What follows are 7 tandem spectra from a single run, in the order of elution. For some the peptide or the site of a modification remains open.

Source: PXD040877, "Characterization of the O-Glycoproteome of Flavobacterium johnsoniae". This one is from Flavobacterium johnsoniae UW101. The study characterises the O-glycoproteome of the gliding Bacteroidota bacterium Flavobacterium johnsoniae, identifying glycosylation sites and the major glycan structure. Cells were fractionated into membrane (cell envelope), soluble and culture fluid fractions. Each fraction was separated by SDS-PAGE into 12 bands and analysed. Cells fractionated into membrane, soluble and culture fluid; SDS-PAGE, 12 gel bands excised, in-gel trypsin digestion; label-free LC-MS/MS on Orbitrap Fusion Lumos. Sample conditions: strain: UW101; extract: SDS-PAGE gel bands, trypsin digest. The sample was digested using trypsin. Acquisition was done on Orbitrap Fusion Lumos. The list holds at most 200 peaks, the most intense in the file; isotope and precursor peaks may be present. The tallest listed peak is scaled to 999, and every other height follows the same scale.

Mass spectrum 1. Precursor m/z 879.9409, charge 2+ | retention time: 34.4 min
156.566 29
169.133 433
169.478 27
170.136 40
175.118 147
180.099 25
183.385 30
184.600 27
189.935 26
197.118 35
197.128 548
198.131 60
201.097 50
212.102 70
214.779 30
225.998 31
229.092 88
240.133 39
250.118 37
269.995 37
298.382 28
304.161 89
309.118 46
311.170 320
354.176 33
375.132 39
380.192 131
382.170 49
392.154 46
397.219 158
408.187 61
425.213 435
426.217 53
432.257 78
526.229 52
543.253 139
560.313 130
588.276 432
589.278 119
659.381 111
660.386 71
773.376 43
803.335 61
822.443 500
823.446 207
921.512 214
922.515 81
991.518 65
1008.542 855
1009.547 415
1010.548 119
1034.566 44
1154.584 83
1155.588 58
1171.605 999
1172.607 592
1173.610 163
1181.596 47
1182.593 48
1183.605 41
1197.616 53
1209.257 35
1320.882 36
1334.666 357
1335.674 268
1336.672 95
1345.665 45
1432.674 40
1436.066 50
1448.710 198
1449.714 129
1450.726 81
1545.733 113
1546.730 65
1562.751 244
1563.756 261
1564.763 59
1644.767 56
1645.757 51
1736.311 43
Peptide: (+26)-VANNYYSVYVQKER
Conf.: good
Mass error: -3.7 ppm
Intensity explained: 85%
Bonds covered: 12 of 13
Labelled peaks:
169.133  a2+
170.136  a2+ 13C
175.118  y1+
197.128  b2+
198.131  b2+ 13C
201.097  int(NN-CO)
229.092  int(NN)
304.161  y2+
311.170  b3+
392.154  int(NNY)
397.219  a4+
408.187  b4-NH3+
425.213  b4+
426.217  b4+ 13C
432.257  y3+
560.313  y4+
588.276  b5+
589.278  b5+ 13C
659.381  y5+
660.386  y5+ 13C
822.443  y6+
823.446  y6+ 13C
921.512  y7+
922.515  y7+ 13C
991.518  y8-NH3+
1008.542  y8+
1009.547  y8+ 13C
1010.548  y8+ 13C2
1154.584  y9-NH3+
1155.588  y9-NH3+ 13C
1171.605  y9+
1172.607  y9+ 13C
1173.610  y9+ 13C2
1334.666  y10+
1335.674  y10+ 13C
1336.672  y10+ 13C2
1448.710  y11+
1449.714  y11+ 13C
1450.726  y11+ 13C2
1545.733  y12-NH3+
1546.730  y12-NH3+ 13C
1562.751  y12+
1563.756  y12+ 13C
1564.763  y12+ 13C2

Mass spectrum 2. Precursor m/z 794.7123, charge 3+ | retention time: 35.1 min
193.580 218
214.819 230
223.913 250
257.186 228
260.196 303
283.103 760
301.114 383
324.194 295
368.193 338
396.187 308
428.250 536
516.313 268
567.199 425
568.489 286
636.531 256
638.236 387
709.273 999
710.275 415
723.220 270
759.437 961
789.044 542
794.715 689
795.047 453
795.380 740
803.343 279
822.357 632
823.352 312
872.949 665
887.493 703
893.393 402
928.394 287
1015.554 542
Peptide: EGNIEAAIAAC(cam)DKQQGSVANAIK with an aluminium ion in place of three protons (+23.958 Da); the site is not settled
Conf.: good
Labelled peaks:
260.196  y2+
283.103  b3-H2O+
301.114  b3+
396.187  b4-H2O+
428.250  y4-NH3+
516.313  y5+
567.199  b5+
638.236  b6+
709.273  b7+
710.275  b7+ 13C
759.437  y8+
789.044  parent-NH3+++
794.715  parent+++
795.047  parent+++ 13C
795.380  parent+++ 13C2
803.343  b15-H2O++
822.357  b8+
872.949  y17++
887.493  y9+
893.393  b9+
1015.554  y10+

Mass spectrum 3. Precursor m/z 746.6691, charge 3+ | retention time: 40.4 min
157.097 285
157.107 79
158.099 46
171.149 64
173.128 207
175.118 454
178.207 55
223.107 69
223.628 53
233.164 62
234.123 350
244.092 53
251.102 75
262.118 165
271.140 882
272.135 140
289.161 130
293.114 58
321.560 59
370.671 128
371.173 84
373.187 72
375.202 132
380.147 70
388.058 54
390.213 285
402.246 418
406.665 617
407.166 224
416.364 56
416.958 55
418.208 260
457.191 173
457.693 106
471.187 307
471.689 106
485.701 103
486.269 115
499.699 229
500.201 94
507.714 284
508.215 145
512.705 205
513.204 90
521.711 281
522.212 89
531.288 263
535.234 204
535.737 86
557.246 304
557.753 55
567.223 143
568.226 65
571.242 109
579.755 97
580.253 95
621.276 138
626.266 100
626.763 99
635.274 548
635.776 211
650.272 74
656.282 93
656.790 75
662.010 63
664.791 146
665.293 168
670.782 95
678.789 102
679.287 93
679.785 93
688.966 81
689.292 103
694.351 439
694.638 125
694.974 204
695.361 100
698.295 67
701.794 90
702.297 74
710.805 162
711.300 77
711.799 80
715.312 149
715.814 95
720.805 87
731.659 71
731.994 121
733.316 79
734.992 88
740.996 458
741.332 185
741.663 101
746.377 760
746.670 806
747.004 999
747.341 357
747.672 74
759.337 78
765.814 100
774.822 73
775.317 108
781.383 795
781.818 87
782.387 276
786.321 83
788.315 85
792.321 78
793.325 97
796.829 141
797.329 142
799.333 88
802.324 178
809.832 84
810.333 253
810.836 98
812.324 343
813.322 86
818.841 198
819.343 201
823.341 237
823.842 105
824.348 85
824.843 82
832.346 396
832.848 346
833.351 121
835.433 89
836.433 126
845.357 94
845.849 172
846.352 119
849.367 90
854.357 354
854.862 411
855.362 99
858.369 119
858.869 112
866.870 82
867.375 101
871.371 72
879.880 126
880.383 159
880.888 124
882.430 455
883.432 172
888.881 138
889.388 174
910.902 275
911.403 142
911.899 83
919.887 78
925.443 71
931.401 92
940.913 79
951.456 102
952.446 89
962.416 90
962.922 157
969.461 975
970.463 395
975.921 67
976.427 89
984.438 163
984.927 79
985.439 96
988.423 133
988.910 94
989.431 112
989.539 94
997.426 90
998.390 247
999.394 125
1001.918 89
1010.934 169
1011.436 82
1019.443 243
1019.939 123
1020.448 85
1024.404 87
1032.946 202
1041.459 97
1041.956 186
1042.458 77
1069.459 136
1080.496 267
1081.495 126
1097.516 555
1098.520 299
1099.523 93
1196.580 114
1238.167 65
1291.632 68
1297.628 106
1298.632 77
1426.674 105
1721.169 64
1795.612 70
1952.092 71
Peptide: GVNFIAGDETVQSTSYEINR plus a calcium ion in place of two protons (+37.947 Da), site not determined
Conf.: good
Labelled peaks:
157.097  b2+
157.107  y1-H2O+
158.099  b2+ 13C
175.118  y1+
223.107  int(SY-CO)
234.123  int(NF-CO)
251.102  int(SY)
262.118  int(NF)
271.140  b3+
272.135  y2-NH3+
289.161  y2+
293.114  int(YE)
375.202  int(NFI)
380.147  int(SYE)
390.213  a4+
402.246  y3+
418.208  b4+
531.288  b5+
694.351  y5+
694.638  y18+++
694.974  y18+++ 13C
740.996  parent-NH3+++
741.332  parent-NH3+++ 13C
741.663  parent-NH3+++ 13C2
746.670  parent+++
747.004  parent+++ 13C
747.341  parent+++ 13C2
747.672  parent+++ 13C3
781.383  y6+
781.818  y13-NH3++
782.387  y6+ 13C
809.832  y14-H2O++
810.333  y14-NH3++
810.836  y14-NH3++ 13C
812.324  b8+
813.322  b8+ 13C
818.841  y14++
819.343  y14++ 13C
845.357  y15-H2O++
845.849  y15-NH3++
846.352  y15-NH3++ 13C
854.357  y15++
854.862  y15++ 13C
855.362  y15++ 13C2
882.430  y7+
883.432  y7+ 13C
910.902  y16++
911.403  y16++ 13C
911.899  y16++ 13C2
951.456  y8-H2O+
969.461  y8+
970.463  y8+ 13C
975.921  y17-NH3++
976.427  y17-NH3++ 13C
984.438  y17++
1024.404  b10-H2O+
1032.946  y18-NH3++
1041.459  y18++
1041.956  y18++ 13C
1042.458  y18++ 13C2
1080.496  y9-NH3+
1081.495  y9-NH3+ 13C
1097.516  y9+
1098.520  y9+ 13C
1099.523  y9+ 13C2
1196.580  y10+
1297.628  y11+
1298.632  y11+ 13C
1426.674  y12+

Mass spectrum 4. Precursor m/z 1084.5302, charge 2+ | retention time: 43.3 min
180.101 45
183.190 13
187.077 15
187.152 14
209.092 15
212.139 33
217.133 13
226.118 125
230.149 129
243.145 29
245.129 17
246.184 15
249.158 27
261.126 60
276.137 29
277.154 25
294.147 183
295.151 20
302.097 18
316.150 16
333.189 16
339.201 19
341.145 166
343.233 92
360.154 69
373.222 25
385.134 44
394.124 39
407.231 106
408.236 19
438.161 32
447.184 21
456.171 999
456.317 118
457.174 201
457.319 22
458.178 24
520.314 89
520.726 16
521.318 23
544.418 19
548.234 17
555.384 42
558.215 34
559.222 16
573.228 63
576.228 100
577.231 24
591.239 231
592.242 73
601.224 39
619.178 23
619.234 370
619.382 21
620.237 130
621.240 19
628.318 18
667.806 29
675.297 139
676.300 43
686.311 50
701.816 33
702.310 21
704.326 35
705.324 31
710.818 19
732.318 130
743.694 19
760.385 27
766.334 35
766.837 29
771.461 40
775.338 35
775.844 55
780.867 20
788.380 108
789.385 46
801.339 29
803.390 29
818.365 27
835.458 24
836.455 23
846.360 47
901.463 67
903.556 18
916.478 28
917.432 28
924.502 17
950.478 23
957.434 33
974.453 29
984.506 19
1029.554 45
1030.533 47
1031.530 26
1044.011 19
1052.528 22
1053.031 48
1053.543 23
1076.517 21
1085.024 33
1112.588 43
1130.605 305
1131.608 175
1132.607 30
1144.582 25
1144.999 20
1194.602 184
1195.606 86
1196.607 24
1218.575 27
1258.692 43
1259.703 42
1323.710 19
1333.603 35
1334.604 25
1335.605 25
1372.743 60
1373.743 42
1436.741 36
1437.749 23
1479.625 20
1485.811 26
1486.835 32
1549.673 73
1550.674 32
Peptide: (+26)-AGADDYLNKPFDSEVLLM(ox)K
Conf.: good
Mass error: -2.2 ppm
Intensity explained: 81%
Bonds covered: 14 of 18
Labelled peaks:
217.133  int(PF-CO)
226.118  b3+
230.149  y2-CH4SO+
243.145  int(NK)
245.129  int(PF)
249.158  int(YL-CO)
261.126  int(LM(ox))
276.137  y2-H2O+
277.154  int(YL)
294.147  y2+
295.151  y2+ 13C
302.097  int(ADD)
316.150  int(SEV)
341.145  b4+
343.233  y3-CH4SO+
360.154  int(PFD)
373.222  int(KPF)
394.124  int(DDY)
407.231  y3+
408.236  y3+ 13C
438.161  b5-H2O+
447.184  int(PFDS)
456.171  b5+
456.317  y4-CH4SO+
457.174  b5+ 13C
457.319  y4-CH4SO+ 13C
458.178  b5+ 13C2
520.314  y4+
521.318  y4+ 13C
555.384  y5-CH4SO+
576.228  int(PFDSE)
577.231  int(PFDSE) 13C
591.239  a6+
592.242  a6+ 13C
601.224  b6-H2O+
619.234  b6+
619.382  y5+
620.237  b6+ 13C
621.240  b6+ 13C2
675.297  int(PFDSEV)
676.300  int(PFDSEV) 13C
701.816  b13-H2O++
704.326  a7+
705.324  a7+ 13C
710.818  b13++
732.318  b7+
766.334  b14-H2O++
766.837  b14-H2O++ 13C
771.461  y7-CH4SO+
775.338  b14++
775.844  b14++ 13C
818.365  a8+
835.458  y7+
836.455  y7+ 13C
846.360  b8+
950.478  y8+
957.434  b9-NH3+
974.453  b9+
1052.528  parent-CH4SO++
1053.031  parent-CH4SO++ 13C
1130.605  y10-CH4SO+
1131.608  y10-CH4SO+ 13C
1132.607  y10-CH4SO+ 13C2
1194.602  y10+
1195.606  y10+ 13C
1196.607  y10+ 13C2
1218.575  b11+
1258.692  y11-CH4SO+
1259.703  y11-CH4SO+ 13C
1333.603  b12+
1334.604  b12+ 13C
1335.605  b12+ 13C2
1372.743  y12-CH4SO+
1373.743  y12-CH4SO+ 13C
1436.741  y12+
1437.749  y12+ 13C
1549.673  b14+
1550.674  b14+ 13C

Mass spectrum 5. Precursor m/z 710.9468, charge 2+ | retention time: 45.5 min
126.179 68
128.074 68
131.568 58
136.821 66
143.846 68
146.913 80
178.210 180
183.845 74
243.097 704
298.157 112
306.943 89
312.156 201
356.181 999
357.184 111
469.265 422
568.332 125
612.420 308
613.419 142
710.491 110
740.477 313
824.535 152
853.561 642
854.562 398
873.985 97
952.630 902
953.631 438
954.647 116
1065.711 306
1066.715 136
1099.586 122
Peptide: (+26)-TDLIVIQPLVRK
Conf.: good
Mass error: -1.6 ppm
Intensity explained: 78%
Bonds covered: 6 of 11
Labelled peaks:
243.097  b2+
356.181  b3+
357.184  b3+ 13C
469.265  b4+
568.332  b5+
612.420  y5+
613.419  y5+ 13C
740.477  y6+
853.561  y7+
854.562  y7+ 13C
952.630  y8+
953.631  y8+ 13C
1065.711  y9+
1066.715  y9+ 13C

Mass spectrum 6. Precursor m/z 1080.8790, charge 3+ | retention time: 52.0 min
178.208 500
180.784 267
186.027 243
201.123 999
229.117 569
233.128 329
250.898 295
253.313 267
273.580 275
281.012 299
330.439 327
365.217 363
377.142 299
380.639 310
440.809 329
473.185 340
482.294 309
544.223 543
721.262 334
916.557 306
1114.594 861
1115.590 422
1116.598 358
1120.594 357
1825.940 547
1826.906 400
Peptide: DIEDALPYLQEKPVDVYHPSLAFAYAFK picked at isotope +1
Conf.: tentative
Labelled peaks:
201.123  a2+
229.117  b2+
365.217  y3+
473.185  b4+
544.223  b5+
1114.594  y10+
1115.590  y10+ 13C
1116.598  y10+ 13C2
1825.940  b16+

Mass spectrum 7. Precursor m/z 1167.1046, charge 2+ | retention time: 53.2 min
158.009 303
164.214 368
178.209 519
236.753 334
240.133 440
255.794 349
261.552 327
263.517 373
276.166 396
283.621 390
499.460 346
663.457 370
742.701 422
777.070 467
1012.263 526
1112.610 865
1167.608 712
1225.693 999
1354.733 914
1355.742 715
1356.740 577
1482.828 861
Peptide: TLTFEEEKELSSIVYFLQR picked at isotope +1
Conf.: tentative
Labelled peaks:
1112.610  y9+
1225.693  y10+
1354.733  y11+
1355.742  y11+ 13C
1356.740  y11+ 13C2
1482.828  y12+